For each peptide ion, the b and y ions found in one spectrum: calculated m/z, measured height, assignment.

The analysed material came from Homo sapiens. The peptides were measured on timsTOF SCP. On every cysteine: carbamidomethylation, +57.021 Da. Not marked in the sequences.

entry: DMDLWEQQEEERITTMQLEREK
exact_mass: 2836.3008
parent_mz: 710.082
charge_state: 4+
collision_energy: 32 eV
mz_array: [247.075, 337.695, 362.102, 432.257, 475.186, 517.769, 561.299, 661.265, 674.383, 767.406, 790.308, 802.442, 831.928, 933.482, 960.478, 1024.507, 1089.029]
intensity_array: [282, 42, 999, 351, 486, 587, 287, 356, 453, 282, 268, 268, 486, 342, 564, 351, 236]
ann: ["b2", "y5(2+)", "b3", "y3", "b4", "y8(2+)", "y4", "b5", "y5", "y12(2+)", "b6", "y6", "y13(2+)", "y7", "y15(2+)", "y16(2+)", "y17(2+)"]

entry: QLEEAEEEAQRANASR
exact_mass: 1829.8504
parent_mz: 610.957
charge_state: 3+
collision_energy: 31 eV
mz_array: [337.688, 437.236, 501.757, 566.279, 630.800, 666.319, 730.840, 795.361, 851.903, 873.465]
intensity_array: [588, 535, 350, 999, 794, 423, 711, 987, 358, 440]
ann: ["y6(2+)", "y8(2+)", "y9(2+)", "y10(2+)", "y11(2+)", "y12(2+)", "y13(2+)", "y14(2+)", "y15(2+)", "y8"]

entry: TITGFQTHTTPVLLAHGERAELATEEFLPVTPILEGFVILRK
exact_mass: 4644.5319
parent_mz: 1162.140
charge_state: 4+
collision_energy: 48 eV
mz_array: [373.208, 791.490, 832.540, 1284.804, 1402.714]
intensity_array: [686, 999, 777, 464, 656]
ann: ["b4", "y14(2+)", "y7", "y11", "b26(2+)"]

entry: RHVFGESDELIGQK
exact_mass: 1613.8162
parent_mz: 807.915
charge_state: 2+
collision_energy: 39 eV
mz_array: [275.171, 332.193, 393.236, 445.277, 540.304, 558.361, 687.404, 726.368, 889.463, 928.427, 1170.554, 1283.638, 1340.659]
intensity_array: [616, 999, 378, 518, 434, 336, 434, 313, 514, 364, 383, 462, 364]
ann: ["y2", "y3", "b3", "y4", "b4", "y5", "y6", "b6", "y8", "b8", "b10", "b11", "b12"]

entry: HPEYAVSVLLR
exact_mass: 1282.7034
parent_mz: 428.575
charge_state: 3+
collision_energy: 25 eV
mz_array: [235.119, 288.203, 364.162, 379.250, 392.685, 401.287, 500.355, 527.225, 587.388, 598.262, 686.456, 697.330, 784.362, 883.431]
intensity_array: [229, 296, 130, 218, 221, 370, 397, 306, 999, 261, 298, 221, 96, 27]
ann: ["b2", "y2", "b3", "y7(2+)", "b7(2+)", "y3", "y4", "b4", "y5", "b5", "y6", "b6", "b7", "b8"]

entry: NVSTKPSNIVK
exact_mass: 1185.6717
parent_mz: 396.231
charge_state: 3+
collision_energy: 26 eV
mz_array: [329.200, 359.265, 393.248, 473.308, 487.287, 657.393, 785.488]
intensity_array: [866, 321, 999, 539, 860, 497, 291]
ann: ["y6(2+)", "y3", "y7(2+)", "y4", "y9(2+)", "y6", "y7"]

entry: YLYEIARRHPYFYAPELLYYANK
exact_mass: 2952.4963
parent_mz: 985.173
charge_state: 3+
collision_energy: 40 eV
mz_array: [332.193, 495.256, 658.320, 771.404, 884.488, 922.468, 1110.583, 1148.599]
intensity_array: [720, 684, 630, 351, 450, 999, 603, 288]
ann: ["y3", "y4", "y5", "y6", "y7", "b14(2+)", "y9", "b18(2+)"]

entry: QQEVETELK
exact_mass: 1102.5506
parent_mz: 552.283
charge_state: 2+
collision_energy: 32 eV
mz_array: [257.124, 260.197, 386.167, 389.239, 490.287, 614.278, 619.330, 715.326, 718.398, 847.441, 957.452, 975.499]
intensity_array: [336, 186, 307, 179, 502, 148, 999, 116, 497, 470, 218, 107]
ann: ["b2", "y2", "b3", "y3", "y4", "b5", "y5", "b6", "y6", "y7", "b8", "y8"]

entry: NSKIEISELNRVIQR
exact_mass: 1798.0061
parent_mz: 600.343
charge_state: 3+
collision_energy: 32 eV
mz_array: [303.178, 330.177, 393.241, 416.262, 443.261, 449.783, 451.235, 514.304, 515.330, 557.820, 572.304, 614.362, 678.883, 685.388, 692.383, 735.425, 772.420, 799.473, 812.954, 842.989, 898.558, 901.463]
intensity_array: [126, 156, 34, 140, 110, 116, 107, 77, 126, 347, 87, 236, 645, 86, 114, 999, 98, 182, 103, 126, 71, 60]
ann: ["y2", "b3", "y6(2+)", "y3", "b4", "y7(2+)", "b8(2+)", "y8(2+)", "y4", "y9(2+)", "b5", "y10(2+)", "y11(2+)", "b6", "b12(2+)", "y12(2+)", "b7", "y13(2+)", "b14(2+)", "y14(2+)", "y7", "b8"]

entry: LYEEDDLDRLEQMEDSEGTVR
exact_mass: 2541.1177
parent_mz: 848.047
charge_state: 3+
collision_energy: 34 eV
mz_array: [274.187, 277.155, 375.235, 382.183, 406.197, 432.257, 512.224, 535.240, 561.299, 575.257, 576.253, 631.799, 640.775, 648.331, 650.267, 696.320, 697.317, 760.349, 763.358, 765.294, 775.367, 825.869, 832.881, 878.378, 889.423, 890.391, 892.401, 946.936, 947.904, 993.405, 1004.450, 1023.441, 1068.971, 1133.492, 1134.976, 1149.506, 1151.500, 1215.024]
intensity_array: [585, 288, 414, 730, 321, 637, 302, 492, 558, 353, 311, 525, 395, 506, 516, 572, 465, 479, 400, 590, 999, 325, 404, 65, 88, 390, 228, 465, 279, 297, 497, 274, 469, 511, 283, 223, 135, 297]
ann: ["y2", "b2", "y3", "y7(2+)", "b3", "y4", "y9(2+)", "b4", "y5", "b9(2+)", "y10(2+)", "b10(2+)", "y11(2+)", "y6", "b5", "b11(2+)", "y12(2+)", "b12(2+)", "y7", "b6", "y13(2+)", "b13(2+)", "y14(2+)", "b7", "y15(2+)", "b14(2+)", "y8", "y16(2+)", "b15(2+)", "b8", "y17(2+)", "y9", "y18(2+)", "y19(2+)", "b19(2+)", "b9", "y10", "y20(2+)"]

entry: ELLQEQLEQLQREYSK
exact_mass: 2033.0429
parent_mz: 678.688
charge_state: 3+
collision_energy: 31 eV
mz_array: [462.251, 526.251, 526.280, 590.801, 613.319, 647.344, 711.373, 775.894, 839.923, 896.465, 923.495, 1180.596]
intensity_array: [644, 375, 477, 518, 298, 913, 775, 999, 285, 298, 200, 249]
ann: ["y7(2+)", "y4", "y8(2+)", "y9(2+)", "b5", "y10(2+)", "y11(2+)", "y12(2+)", "y13(2+)", "y14(2+)", "y7", "y9"]